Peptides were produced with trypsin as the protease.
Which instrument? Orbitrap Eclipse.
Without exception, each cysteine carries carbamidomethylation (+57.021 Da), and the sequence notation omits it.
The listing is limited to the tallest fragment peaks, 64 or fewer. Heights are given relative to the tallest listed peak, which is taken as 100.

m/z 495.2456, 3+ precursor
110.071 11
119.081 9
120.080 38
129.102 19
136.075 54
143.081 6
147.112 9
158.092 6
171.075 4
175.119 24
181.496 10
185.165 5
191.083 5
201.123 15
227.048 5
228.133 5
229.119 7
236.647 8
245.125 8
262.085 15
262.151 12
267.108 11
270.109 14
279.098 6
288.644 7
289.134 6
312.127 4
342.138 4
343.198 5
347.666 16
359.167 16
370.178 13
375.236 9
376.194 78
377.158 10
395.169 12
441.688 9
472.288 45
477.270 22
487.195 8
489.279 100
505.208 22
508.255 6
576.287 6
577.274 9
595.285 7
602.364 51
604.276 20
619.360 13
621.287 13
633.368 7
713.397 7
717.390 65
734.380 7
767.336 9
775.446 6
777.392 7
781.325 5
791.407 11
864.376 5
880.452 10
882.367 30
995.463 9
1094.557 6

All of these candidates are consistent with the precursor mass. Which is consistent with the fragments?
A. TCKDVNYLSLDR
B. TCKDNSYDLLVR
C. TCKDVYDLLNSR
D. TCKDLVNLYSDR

C, sequence TCKDVYDLLNSR. The number of matched b and y ions is 6 for A, 4 for B, 14 for C and 4 for D.

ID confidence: 99%
Ion assignments:
y1: 175.119
y2: 262.151
y3: 376.194
y4: 489.279
y5: 602.364
y6: 717.390
y7: 880.452
y9: 1094.557
b2: 262.085
b4: 505.208
b5: 604.276
b6: 767.336
b7: 882.367
b7(2+): 441.688
y1-NH3: 158.092
y2-NH3: 245.125
y3-NH3: 359.167
b4-H2O: 487.195
internal DL-CO: 201.123
internal LN: 228.133
internal DL: 229.119
internal YD: 279.098
internal CK: 289.134
internal KDV: 343.198
immonium Y: 136.075